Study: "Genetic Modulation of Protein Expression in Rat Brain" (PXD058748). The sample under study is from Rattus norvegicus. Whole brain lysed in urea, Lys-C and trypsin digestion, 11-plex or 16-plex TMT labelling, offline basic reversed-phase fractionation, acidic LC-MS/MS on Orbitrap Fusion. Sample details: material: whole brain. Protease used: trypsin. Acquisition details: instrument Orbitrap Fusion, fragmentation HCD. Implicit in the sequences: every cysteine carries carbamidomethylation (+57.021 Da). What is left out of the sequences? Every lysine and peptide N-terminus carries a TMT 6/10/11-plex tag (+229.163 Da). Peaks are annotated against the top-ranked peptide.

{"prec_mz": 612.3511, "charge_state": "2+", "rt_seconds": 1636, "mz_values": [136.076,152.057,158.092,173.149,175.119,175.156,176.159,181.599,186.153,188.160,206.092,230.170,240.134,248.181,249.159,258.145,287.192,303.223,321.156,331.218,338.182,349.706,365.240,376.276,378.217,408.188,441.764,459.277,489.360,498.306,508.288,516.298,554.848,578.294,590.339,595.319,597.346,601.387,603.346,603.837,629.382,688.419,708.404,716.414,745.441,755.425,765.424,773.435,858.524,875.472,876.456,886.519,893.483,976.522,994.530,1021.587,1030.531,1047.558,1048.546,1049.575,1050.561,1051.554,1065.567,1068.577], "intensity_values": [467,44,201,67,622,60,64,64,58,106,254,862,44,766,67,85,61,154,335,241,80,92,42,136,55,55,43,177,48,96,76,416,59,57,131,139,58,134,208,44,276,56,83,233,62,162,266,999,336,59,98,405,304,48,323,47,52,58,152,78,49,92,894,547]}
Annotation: 136.076 = Y immonium, 158.092 = y1-NH3, 175.119 = y1, 230.170 = whole tag, 240.134 = int GLS-H2O, 258.145 = int GLS, 303.223 = a1, 321.156 = y2-NH3, 331.218 = b1, 338.182 = y2, 459.277 = b2, 508.288 = y4, 516.298 = b3, 578.294 = y5-NH3, 595.319 = y5, 601.387 = a4, 603.346 = prec-H2O^2+, 603.837 = prec-NH3^2+, 629.382 = b4, 688.419 = a5, 708.404 = y6, 716.414 = b5, 745.441 = a6, 755.425 = b6-H2O, 765.424 = y7, 773.435 = b6, 858.524 = a7, 875.472 = y8-H2O, 876.456 = y8-NH3, 886.519 = b7, 893.483 = y8, 1021.587 = a8, 1049.575 = b8
Match: TQGLSGLYR
Estimated confidence: very strong
Other possibilities: nothing close
Modifications: only the fixed ones; Theoretical neutral mass: 1222.6873 Da; Error: +0.3 ppm; Share of listed intensity explained: 63%; Backbone bonds with an ion: 8 of 8; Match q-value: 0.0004; From protein: Mitochondrial glutamate carrier 2 (Slc25a18, Q505J6); Organism: Rattus norvegicus; Observed mass: 1222.688 Da; Residues the ladder does not order: none